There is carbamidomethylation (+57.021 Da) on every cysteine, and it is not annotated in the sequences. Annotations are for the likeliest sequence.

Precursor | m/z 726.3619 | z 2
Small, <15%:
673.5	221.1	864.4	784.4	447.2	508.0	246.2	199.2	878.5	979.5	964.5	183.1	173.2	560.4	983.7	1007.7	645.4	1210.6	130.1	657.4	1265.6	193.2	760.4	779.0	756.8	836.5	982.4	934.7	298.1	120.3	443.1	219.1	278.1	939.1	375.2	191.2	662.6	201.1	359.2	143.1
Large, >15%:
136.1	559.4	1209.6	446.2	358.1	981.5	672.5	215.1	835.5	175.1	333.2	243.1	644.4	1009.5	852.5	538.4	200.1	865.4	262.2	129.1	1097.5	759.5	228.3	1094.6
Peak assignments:
m/z 136.1: imm. Y
m/z 175.1: y1+
m/z 215.1: a2+
m/z 243.1: b2+
m/z 262.2: y2+
m/z 358.1: b3+
m/z 359.2: b3+ iso1
m/z 375.2: y3+
m/z 538.4: y4+
m/z 852.5: y6+
m/z 981.5: y7+
m/z 982.4: y7+ iso1
m/z 1094.6: y8+
m/z 1209.6: y9+
m/z 1210.6: y9+ iso1
Best hit: IEDIEQWYISR, 0.99
Modifications: none; Molecular formula: C66H98N16O21; Theoretical neutral mass: 1450.7092 Da; Intensity explained: 35%; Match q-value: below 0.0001; Species: Mycolicibacterium smegmatis; Residues whose order the peaks leave open: I1-E2, Q6-W7

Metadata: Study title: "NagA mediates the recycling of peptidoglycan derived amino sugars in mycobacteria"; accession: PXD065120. The sample comes from Mycolicibacterium smegmatis. Sample conditions: material: whole cells; medium: Middlebrook 7H9; time: mid-exponential phase (OD600 0.8); genotype: nagA deletion mutant. Digestion enzyme: trypsin. Instrument | Orbitrap Fusion. Fragment m/z values are accurate only to about 0.5.